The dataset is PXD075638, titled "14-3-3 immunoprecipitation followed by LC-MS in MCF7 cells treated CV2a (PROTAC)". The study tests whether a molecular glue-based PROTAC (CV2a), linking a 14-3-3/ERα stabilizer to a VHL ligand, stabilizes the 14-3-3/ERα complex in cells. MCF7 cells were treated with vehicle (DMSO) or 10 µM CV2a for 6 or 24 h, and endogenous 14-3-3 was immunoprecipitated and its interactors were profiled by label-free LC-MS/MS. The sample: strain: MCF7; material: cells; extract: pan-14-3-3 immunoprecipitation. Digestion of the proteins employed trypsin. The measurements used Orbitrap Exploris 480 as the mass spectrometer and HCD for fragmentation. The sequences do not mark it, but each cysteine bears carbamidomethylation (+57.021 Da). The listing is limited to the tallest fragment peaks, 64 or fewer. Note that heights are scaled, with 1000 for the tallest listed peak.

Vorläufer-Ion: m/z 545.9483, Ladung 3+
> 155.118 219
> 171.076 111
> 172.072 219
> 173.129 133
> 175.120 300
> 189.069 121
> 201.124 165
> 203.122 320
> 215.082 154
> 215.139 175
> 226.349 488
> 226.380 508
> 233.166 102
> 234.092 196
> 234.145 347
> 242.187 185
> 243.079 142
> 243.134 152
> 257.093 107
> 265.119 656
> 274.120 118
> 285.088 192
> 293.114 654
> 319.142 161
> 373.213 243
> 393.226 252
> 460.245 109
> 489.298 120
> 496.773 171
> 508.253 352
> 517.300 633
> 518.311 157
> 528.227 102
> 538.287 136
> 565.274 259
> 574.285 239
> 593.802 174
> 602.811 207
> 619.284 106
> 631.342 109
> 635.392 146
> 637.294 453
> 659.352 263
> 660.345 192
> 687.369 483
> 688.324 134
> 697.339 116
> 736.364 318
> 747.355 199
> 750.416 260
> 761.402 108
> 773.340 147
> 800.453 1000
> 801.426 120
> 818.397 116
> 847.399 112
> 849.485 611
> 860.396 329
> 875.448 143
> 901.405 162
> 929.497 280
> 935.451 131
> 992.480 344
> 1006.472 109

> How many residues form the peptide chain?
Its length is 15 residues.

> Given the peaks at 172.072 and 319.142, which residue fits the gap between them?
The gap is 147.070, which matches phenylalanine (F), residue mass 147.068.

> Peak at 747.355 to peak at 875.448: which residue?
Peak-to-peak difference 128.093; matches lysine (K), residue mass 128.095.

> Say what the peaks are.
b2: 172.072
y2: 234.145
b3: 319.142
y5: 517.300
y10++: 538.287
y11-H2O++: 593.802
y11++: 602.811
y12++: 659.352
b14-H2O++: 736.364
y7: 747.355
y14++: 761.402
y8: 875.448

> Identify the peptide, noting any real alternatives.
NGFIQ[Deamidated]SLKDDPSVSK, confident

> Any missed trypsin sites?
The peptide has 1, after K8.

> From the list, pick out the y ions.
y2, y5, y7, y8, y10, y11, y12 and y14.

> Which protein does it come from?
Immunoglobulin G-binding protein A (spa, P38507, Staphylococcus aureus), residues 297 to 311.